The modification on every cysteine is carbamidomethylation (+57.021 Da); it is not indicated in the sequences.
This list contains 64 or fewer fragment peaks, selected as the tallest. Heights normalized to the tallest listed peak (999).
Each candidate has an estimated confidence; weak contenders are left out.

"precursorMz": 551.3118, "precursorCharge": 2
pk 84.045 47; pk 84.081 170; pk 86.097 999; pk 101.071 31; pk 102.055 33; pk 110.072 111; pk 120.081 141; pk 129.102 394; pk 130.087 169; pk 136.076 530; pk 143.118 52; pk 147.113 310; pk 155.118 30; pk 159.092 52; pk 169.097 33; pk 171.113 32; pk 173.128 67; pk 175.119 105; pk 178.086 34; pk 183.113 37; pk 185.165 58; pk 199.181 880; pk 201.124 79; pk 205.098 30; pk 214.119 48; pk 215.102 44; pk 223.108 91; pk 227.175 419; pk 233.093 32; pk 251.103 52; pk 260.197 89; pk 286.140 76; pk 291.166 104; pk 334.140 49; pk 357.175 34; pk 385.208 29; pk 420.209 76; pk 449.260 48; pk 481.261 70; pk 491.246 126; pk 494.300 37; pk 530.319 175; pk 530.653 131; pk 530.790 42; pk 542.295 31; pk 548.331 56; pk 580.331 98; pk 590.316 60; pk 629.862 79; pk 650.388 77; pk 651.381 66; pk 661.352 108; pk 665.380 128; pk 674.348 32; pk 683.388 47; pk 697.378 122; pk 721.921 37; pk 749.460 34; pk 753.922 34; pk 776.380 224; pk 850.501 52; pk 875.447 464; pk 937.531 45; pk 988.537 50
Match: IIVDAVAEGSK (secure, 99%)
Calculated monoisotopic mass: 1100.6077 Da; Bond coverage: 9 of 10; Protein: Delta-1-pyrroline-5-carboxylate synthase (P5CS, D7G5M6); Location: 382-392; Organism: Ectocarpus siliculosus; Observed mass: 1100.609 Da; Residues the ladder does not order: G9-S10
Fragment matches:
immonium E-H2O: 84.045
immonium K-NH3: 84.081
immonium L/I: 86.097
immonium E: 102.055
y1-H2O: 129.102
y1-NH3: 130.087
int(AV-CO): 143.118
y1: 147.113
int(AV): 171.113
a2: 199.181
int(VD): 215.102
b2: 227.175
int(VDA): 286.140
y3: 291.166
int(DAVA): 357.175
int(VDAV): 385.208
y4: 420.209
y5: 491.246
b5-H2O: 494.300
y6: 590.316
y7: 661.352
y8: 776.380
y9: 875.447
y10: 988.537

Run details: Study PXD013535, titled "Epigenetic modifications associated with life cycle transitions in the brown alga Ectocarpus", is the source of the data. This one is from Ectocarpus siliculosus. Experimental condition: strain: Ec32; material: histones from isolated nuclei; extract: acid-extracted histones, SDS-PAGE gel band, protease digest. The sample was digested using trypsin. Acquisition: HCD on Q Exactive HF-X.